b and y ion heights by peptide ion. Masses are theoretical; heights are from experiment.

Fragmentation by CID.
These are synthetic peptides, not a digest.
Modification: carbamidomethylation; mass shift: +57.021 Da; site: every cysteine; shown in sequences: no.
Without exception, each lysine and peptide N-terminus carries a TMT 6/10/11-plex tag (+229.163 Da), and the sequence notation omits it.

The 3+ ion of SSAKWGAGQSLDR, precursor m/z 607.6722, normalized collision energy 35
(175.119 4) = y1
(317.202 2) = b1
(403.230 5) = y3
(404.234 2) = b2
(416.768 9) = b4++
(475.271 2) = b3
(490.262 2) = y4
(509.808 9) = b5++
(538.319 11) = b6++
(573.837 14) = b7++
(602.348 6) = b8++
(666.377 16) = b9++
(673.873 3) = y10++
(675.342 6) = y6
(709.893 19) = b10++
(746.379 3) = y7
(752.907 10) = y12++
(766.435 7) = b11++
(803.401 7) = y8
(823.949 100) = b12++
(832.529 72) = b4
(989.480 3) = y9

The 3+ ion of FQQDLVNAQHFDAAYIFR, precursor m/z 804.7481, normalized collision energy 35
(322.187 4) = y2
(370.708 1) = y6++
(377.239 9) = b1
(428.222 3) = y7++
(435.271 7) = y3
(501.756 3) = y8++
(505.297 16) = b2
(570.285 72) = y9++
(598.335 18) = y4
(633.356 7) = b3
(634.315 16) = y10++
(669.372 45) = y5
(705.870 88) = b10++
(726.855 52) = y12++
(740.409 58) = y6
(748.383 100) = b4
(776.389 96) = y13++
(779.404 45) = b11++
(832.931 18) = y14++
(836.918 33) = b12++
(855.436 64) = y7
(861.467 61) = b5
(872.436 16) = b13++
(890.444 7) = y15++
(907.955 34) = b14++
(954.474 6) = y16++
(960.535 52) = b6
(989.486 33) = b15++
(1002.504 88) = y8
(1018.503 15) = y17++
(1046.028 22) = b16++
(1074.578 24) = b7
(1119.563 15) = b17++
(1139.563 57) = y9
(1145.615 18) = b8
(1267.622 21) = y10
(1273.674 39) = b9
(1338.659 7) = y11
(1452.702 24) = y12
(1551.770 4) = y13

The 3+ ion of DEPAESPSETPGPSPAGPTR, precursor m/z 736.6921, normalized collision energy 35
(276.167 1) = y2
(299.669 3) = y6++
(343.185 2) = y7++
(345.197 12) = b1
(373.219 4) = y3
(391.711 6) = y8++
(420.222 4) = y9++
(430.241 11) = y4
(468.749 66) = y10++
(474.240 8) = b2
(501.278 3) = y5
(519.272 10) = y11++
(571.292 1) = b3
(583.794 2) = y12++
(598.331 21) = y6
(627.310 2) = y13++
(642.330 7) = b4
(675.836 27) = y14++
(685.363 12) = y7
(719.352 24) = y15++
(771.372 34) = b5
(782.416 19) = y8
(783.873 11) = y16++
(819.392 4) = y17++
(839.437 19) = y9
(858.404 39) = b6
(867.918 5) = y18++
(932.440 11) = y19++
(936.490 100) = y10
(955.457 3) = b7
(1037.537 9) = y11
(1042.489 4) = b8
(1166.580 2) = y12
(1171.532 6) = b9
(1253.612 1) = y13
(1272.579 35) = b10
(1426.654 1) = b12

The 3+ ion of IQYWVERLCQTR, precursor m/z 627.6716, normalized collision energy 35
(276.167 7) = y2
(343.254 35) = b1
(404.225 9) = y3
(417.224 100) = y6++
(471.313 57) = b2
(481.745 9) = y7++
(531.280 11) = y8++
(564.256 46) = y4
(602.837 76) = b7++
(634.376 61) = b3
(659.379 24) = b8++
(677.340 43) = y5
(705.851 15) = y10++
(739.395 41) = b9++
(769.880 89) = y11++
(803.424 54) = b10++
(820.456 52) = b4
(833.441 11) = y6
(853.948 91) = b11++
(919.524 26) = b5
(1048.567 35) = b6
(1477.782 2) = b9

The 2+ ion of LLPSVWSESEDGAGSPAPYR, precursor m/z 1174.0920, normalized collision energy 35
(343.254 11) = b1
(435.235 4) = y3
(456.338 37) = b2
(553.391 2) = b3
(603.325 8) = y5
(640.423 8) = b4
(690.357 3) = y6
(711.810 6) = y14++
(739.492 14) = b5
(747.378 6) = y7
(818.416 3) = y8
(875.437 100) = y9
(897.900 3) = y17++
(925.571 9) = b6
(946.427 2) = y18++
(990.464 11) = y10
(1002.969 5) = y19++
(1012.603 4) = b7
(1119.506 5) = y11
(1141.646 11) = b8
(1206.539 17) = y12
(1228.677 2) = b9
(1335.581 5) = y13
(1357.720 5) = b10
(1422.613 20) = y14
(1472.747 50) = b11
(1529.769 2) = b12
(1600.806 4) = b13
(1608.693 25) = y15
(1657.827 2) = b14
(1707.761 4) = y16
(1744.859 5) = b15
(1794.793 4) = y17
(1891.846 62) = y18
(1912.949 4) = b17

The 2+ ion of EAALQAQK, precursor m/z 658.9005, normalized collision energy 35
(359.213 70) = b1
(376.276 58) = y1
(408.761 3) = y5++
(430.250 50) = b2
(444.279 4) = y6++
(501.287 79) = b3
(504.334 36) = y2
(575.371 82) = y3
(614.371 100) = b4
(703.430 56) = y4
(742.430 63) = b5
(813.467 32) = b6
(816.514 53) = y5
(887.551 48) = y6
(941.525 41) = b7
(958.588 92) = y7